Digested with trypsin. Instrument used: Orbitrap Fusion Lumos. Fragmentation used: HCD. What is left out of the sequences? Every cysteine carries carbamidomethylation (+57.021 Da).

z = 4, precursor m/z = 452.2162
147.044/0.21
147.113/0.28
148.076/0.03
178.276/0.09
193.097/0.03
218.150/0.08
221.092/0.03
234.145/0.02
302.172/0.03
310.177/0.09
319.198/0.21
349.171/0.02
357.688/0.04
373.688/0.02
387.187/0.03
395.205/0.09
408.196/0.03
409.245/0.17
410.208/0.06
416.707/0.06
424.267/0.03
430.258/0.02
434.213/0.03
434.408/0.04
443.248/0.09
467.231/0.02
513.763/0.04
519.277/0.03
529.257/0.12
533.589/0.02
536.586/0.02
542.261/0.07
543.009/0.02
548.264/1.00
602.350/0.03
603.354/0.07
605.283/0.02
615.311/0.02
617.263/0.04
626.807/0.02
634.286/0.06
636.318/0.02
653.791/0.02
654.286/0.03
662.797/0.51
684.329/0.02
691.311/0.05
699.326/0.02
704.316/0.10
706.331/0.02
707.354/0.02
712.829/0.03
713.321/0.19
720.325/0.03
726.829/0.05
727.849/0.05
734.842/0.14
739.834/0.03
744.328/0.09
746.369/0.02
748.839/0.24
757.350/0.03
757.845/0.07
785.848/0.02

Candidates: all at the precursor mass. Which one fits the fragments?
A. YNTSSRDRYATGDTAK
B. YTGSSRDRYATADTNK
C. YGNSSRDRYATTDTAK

C
Matched b and y ions: 5 for A, 2 for B and 10 for C.

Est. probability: 99%
Fragment annotation: 147.113 y1+ +K | 218.150 y2+ +A | 319.198 y3+ +T | 636.318 y6+ +TTD | 707.354 y7+ +A | 513.763 y9++ +RY | 529.257 y14+++ | 548.264 y15+++ +G | 221.092 b2+ +YG | 744.328 b13++ | 302.172 y3-NH3+ | 684.329 y12-NH3++ | 727.849 y13-NH3++ | 785.848 b14-H2O++ | 193.097 a2+